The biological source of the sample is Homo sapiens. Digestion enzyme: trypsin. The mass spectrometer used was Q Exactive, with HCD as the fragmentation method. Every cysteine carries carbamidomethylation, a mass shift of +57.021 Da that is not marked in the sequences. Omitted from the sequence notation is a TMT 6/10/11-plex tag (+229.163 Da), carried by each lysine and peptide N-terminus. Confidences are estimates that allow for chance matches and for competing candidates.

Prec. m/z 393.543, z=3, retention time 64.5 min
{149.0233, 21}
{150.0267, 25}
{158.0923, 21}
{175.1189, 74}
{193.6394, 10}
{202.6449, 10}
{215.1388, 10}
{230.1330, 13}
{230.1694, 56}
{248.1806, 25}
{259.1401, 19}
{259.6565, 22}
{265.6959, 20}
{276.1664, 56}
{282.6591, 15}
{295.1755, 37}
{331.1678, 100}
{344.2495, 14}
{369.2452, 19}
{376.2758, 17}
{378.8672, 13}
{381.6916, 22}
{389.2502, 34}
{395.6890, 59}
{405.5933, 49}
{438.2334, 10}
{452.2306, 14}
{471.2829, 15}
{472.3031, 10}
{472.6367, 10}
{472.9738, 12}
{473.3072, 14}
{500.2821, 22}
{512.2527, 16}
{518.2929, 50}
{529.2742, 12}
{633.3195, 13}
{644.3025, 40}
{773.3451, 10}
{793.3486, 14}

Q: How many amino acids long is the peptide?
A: Number of residues: 7.

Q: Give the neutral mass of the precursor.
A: Using (m/z − 1.00728) × 3, the mass is 1177.607 Da.

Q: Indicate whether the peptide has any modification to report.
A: The answer is no.

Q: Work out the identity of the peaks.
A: 175.1189: y1, 276.1664: y2, 389.2502: y3, 518.2929: y4, 633.3195: y5, 793.3486: y6, 193.6394: b1++, 331.1678: b3++, 395.6890: b4++, 452.2306: b5++, 158.0923: y1-NH3, 259.1401: y2-NH3, 500.2821: y4-H2O, 529.2742: b2-NH3, 644.3025: b3-NH3, 773.3451: b4-NH3, 215.1388: int LT, 230.1694: cleaved tag

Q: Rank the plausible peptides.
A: RCDELTR
Confidence: high, 99%